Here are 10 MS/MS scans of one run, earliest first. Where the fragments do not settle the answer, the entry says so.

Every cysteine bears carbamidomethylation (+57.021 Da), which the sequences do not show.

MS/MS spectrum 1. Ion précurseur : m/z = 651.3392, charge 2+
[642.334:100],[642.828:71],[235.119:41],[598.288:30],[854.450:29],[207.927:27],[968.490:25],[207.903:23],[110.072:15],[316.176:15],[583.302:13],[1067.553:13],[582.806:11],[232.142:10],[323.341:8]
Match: HPVNPNGKPEGR (probable)
Share of listed intensity explained: 77%; Order not shown by the fragments: P5-E10, G11-R12
Peak identities: 110.072: imm. H; 232.142: y2+; 235.119: b2+; 316.176: b3-H2O+; 582.806: y11++; 642.334: precursor-H2O++; 642.828: precursor-NH3++; 854.450: y8+; 968.490: y9+; 1067.553: y10+

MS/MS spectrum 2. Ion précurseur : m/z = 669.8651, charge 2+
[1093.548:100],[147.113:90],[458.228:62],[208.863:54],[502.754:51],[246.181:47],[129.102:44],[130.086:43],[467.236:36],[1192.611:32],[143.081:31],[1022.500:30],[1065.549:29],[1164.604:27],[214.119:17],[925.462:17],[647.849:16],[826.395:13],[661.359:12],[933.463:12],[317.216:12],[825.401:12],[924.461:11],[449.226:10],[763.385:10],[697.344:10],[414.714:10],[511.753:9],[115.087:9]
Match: RTTTTTTTSAAVK (probable)
Share of listed intensity explained: 73%; Order not shown by the fragments: R1-T7, T8-A10
Peak identities: 115.087: AA-CO internal; 129.102: y1-H2O+; 130.086: y1-NH3+; 143.081: AA internal; 147.113: y1+; 246.181: y2+; 317.216: y3+; 467.236: b9-H2O++; 502.754: b10-H2O++; 511.753: b10++; 661.359: precursor-NH3++; 763.385: b7+; 933.463: b9-H2O+; 1022.500: b10+; 1065.549: a11+; 1093.548: b11+; 1164.604: y12-H2O+; 1192.611: b12+

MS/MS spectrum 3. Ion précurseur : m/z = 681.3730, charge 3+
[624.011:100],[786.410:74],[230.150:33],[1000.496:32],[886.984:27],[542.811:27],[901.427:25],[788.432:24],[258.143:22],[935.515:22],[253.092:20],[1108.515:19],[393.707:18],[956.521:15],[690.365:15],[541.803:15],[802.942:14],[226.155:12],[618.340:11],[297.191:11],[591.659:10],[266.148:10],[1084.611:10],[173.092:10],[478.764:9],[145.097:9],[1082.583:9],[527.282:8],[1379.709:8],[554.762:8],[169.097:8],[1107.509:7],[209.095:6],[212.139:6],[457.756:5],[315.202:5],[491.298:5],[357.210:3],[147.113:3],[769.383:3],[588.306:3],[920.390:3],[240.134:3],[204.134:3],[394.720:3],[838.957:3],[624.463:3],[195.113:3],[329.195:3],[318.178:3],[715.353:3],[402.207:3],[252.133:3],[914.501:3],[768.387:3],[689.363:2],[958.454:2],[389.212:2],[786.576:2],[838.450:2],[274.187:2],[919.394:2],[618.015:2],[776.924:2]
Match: ATPPAPKPAEPAKPTAQANGK (confident)
Share of listed intensity explained: 54%; Order not shown by the fragments: A1-T2, P6-K7, P8-E10, P11-A12, A16-Q17
Peak identities: 145.097: a2+; 147.113: y1+; 173.092: b2+; 195.113: y4++; 204.134: y2+; 252.133: b3-H2O+; 266.148: PPA internal; 297.191: APK internal; 318.178: y3+; 389.212: y4+; 393.707: y8++; 457.756: y9++; 491.298: PPAPK internal; 541.803: y11++; 588.306: y6+; 591.659: y18+++; 624.011: y19+++; 689.363: y7+; 690.365: y14++; 768.387: y8-H2O+; 769.383: y8-NH3+; 786.410: y8+; 802.942: y16++; 838.450: y17++; 838.957: y17++ isotope; 886.984: y18++; 914.501: y9+; 935.515: y19++; 1082.583: y11+; 1379.709: y14+

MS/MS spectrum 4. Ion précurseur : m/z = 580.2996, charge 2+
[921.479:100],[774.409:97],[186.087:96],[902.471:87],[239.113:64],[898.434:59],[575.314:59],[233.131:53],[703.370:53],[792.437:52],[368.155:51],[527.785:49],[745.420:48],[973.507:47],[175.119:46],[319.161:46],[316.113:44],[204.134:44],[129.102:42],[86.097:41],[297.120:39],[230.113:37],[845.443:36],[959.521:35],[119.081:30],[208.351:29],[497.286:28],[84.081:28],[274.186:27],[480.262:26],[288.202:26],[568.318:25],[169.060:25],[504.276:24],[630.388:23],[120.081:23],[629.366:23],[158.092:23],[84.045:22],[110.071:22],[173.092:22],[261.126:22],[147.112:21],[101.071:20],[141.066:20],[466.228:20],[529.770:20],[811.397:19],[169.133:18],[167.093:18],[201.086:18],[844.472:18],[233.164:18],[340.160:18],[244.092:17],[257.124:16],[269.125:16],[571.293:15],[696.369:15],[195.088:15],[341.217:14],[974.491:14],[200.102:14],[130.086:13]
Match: AEDVDKVEVR (probable)
Share of listed intensity explained: 18%; Order not shown by the fragments: A1-E2, K6-E8
Peak identities: 84.045: imm. E-H2O; 84.081: imm. K-NH3; 158.092: y1-NH3+; 173.092: a2+; 175.119: y1+; 201.086: b2+; 274.186: y2+; 316.113: b3+; 480.262: y8++; 571.293: precursor-H2O++; 630.388: y5+; 745.420: y6+; 959.521: y8+
Likely also present: ANAGAAQASELR [z=2] - 186.087: b2+; 257.124: b3+; 288.202: y2+; 504.276: y4+; 575.314: y5+; 703.370: y6+; 774.409: y7+; 845.443: y8+; 902.471: y9+; 973.507: y10+

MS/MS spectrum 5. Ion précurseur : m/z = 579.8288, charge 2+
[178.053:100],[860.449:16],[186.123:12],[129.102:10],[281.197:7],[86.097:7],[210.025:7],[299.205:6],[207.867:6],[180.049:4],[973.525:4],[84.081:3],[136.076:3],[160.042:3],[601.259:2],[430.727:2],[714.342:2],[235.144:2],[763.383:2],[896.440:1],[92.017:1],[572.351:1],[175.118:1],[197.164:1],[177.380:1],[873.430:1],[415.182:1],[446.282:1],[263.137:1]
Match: GKLPTSEWIK (probable)
Share of listed intensity explained: 35%; Order not shown by the fragments: G1-K2, P4-E7, W8-K10
Peak identities: 84.081: imm. K-NH3; 86.097: imm. L/I; 129.102: y1-H2O+; 186.123: b2+; 281.197: b3-H2O+; 299.205: b3+; 415.182: PTSE internal; 430.727: y7++; 446.282: y3+; 601.259: PTSEW internal; 714.342: PTSEWI internal; 860.449: y7+; 973.525: y8+

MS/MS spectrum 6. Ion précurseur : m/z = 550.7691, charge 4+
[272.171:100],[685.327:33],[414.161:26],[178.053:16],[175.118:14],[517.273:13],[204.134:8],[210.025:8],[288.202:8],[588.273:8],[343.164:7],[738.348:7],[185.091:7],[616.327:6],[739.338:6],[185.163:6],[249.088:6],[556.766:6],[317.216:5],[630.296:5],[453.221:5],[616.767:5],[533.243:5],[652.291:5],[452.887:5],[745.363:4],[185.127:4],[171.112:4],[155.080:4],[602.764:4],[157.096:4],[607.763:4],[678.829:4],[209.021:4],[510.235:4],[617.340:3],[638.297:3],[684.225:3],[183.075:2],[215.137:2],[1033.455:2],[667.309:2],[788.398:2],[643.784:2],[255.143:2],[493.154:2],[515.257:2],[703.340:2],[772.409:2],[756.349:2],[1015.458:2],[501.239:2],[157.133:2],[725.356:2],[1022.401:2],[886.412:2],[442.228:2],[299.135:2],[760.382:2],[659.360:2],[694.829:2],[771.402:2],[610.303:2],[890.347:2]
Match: M(+15.99)TDEKGPDDKVIAVPSNDPR (probable)
Share of listed intensity explained: 56%; Order not shown by the fragments: M1-T2, D3-E4, K5-D8, D9-V11, I12-V14, N17-D18
Peak identities: 155.080: GP internal; 157.133: IA-CO internal; 171.112: AV internal; 175.118: y1+; 185.091: b2-CH4SO+; 185.127: IA internal; 249.088: b2+; 255.143: y2-NH3+; 272.171: y2+; 299.135: PSN internal; 343.164: y6++; 414.161: PSND internal; 493.154: b4+; 501.239: y4+; 588.273: y5+; 607.763: b11-H2O++; 616.767: b11++; 667.309: y6-H2O+; 685.327: y6+; 890.347: b8+

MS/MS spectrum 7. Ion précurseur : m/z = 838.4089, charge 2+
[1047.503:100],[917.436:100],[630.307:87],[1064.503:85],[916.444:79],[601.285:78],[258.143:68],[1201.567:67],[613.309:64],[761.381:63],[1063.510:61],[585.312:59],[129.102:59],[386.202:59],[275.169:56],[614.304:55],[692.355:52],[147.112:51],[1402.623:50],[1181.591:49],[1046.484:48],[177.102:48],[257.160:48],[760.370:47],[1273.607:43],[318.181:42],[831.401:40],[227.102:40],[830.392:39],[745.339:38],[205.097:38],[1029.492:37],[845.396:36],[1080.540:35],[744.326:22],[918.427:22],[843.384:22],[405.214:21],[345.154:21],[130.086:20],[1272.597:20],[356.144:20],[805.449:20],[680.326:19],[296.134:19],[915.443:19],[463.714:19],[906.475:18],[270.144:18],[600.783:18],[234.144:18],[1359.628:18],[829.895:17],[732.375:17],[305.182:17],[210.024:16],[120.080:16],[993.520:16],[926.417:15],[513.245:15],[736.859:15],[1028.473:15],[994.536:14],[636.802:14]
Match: GFLSAHFATNPEEQK (confident)
Share of listed intensity explained: 49%; Order not shown by the fragments: G1-F2, T9-N10, P11-E12
Peak identities: 120.080: imm. F; 129.102: y1-H2O+; 130.086: y1-NH3+; 147.112: y1+; 177.102: a2+; 205.097: b2+; 227.102: PE internal; 257.160: y2-H2O+; 258.143: y2-NH3+; 275.169: y2+; 296.134: SAH internal; 318.181: b3+; 356.144: PEE internal; 386.202: y3-H2O+; 405.214: b4+; 585.312: a6+; 600.783: y10++; 613.309: b6+; 630.307: y5+; 636.802: b12++; 760.370: b7+; 829.895: precursor-NH3++; 831.401: b8+; 845.396: y7+; 916.444: y8+; 1046.484: y9-NH3+; 1063.510: y9+; 1272.597: b12+

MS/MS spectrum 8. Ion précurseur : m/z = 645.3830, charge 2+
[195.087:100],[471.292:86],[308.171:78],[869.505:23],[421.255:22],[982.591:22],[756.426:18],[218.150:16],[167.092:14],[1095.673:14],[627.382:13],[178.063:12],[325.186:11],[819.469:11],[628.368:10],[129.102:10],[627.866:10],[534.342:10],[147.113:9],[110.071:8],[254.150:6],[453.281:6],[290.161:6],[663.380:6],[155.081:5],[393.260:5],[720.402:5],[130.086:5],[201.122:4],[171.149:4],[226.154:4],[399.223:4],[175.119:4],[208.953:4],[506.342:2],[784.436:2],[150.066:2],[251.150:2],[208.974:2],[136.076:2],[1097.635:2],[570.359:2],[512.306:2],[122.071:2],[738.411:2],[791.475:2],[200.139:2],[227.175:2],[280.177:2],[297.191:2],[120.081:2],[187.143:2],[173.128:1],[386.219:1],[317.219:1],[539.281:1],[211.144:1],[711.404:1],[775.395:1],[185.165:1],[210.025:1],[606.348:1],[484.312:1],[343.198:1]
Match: GHLLLEGVPGVAK (confident)
Share of listed intensity explained: 85%; Order not shown by the fragments: G1-H2, P9-G10
Peak identities: 110.071: imm. H; 129.102: y1-H2O+; 130.086: y1-NH3+; 147.113: y1+; 155.081: PG internal; 167.092: a2+; 195.087: b2+; 200.139: y2-H2O+; 201.122: y2-NH3+; 218.150: y2+; 227.175: LL internal; 251.150: HL internal; 254.150: GVP internal; 280.177: a3+; 290.161: b3-H2O+; 308.171: b3+; 317.219: y3+; 325.186: PGVA internal; 393.260: a4+; 399.223: LEGV internal; 421.255: b4+; 471.292: y5+; 506.342: a5+; 534.342: b5+; 570.359: y6+; 627.382: y7+; 663.380: b6+; 720.402: b7+; 738.411: y8-H2O+; 756.426: y8+; 791.475: a8+; 819.469: b8+; 869.505: y9+; 982.591: y10+; 1095.673: y11+

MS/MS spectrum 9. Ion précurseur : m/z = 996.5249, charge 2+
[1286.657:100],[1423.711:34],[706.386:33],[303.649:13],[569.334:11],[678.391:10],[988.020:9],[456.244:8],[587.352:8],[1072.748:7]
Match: LAAAELHPTTGEVDLLGER (possible)
Peak identities: 456.244: b5+; 569.334: b6+; 587.352: y5+; 678.391: a7+; 706.386: b7+; 1286.657: y12+; 1423.711: y13+

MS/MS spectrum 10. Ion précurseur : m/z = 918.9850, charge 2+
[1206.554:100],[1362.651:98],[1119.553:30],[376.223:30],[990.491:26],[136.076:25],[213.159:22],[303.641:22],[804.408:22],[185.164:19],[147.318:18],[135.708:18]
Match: VLYVGVSEWTAEQISR (probable)
Share of listed intensity explained: 87%; Order not shown by the fragments: V1-L2, G5-V6, T10-R16
Peak identities: 136.076: imm. Y; 185.164: a2+; 213.159: b2+; 376.223: b3+; 804.408: y7+; 990.491: y8+; 1119.553: y9+; 1206.554: y10+; 1362.651: y12+

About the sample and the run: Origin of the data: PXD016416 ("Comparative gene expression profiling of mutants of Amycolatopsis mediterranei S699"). Sample species: Amycolatopsis mediterranei S699. Conditions of this sample: material: cells. The protease used was trypsin. Analysis was carried out on Q Exactive.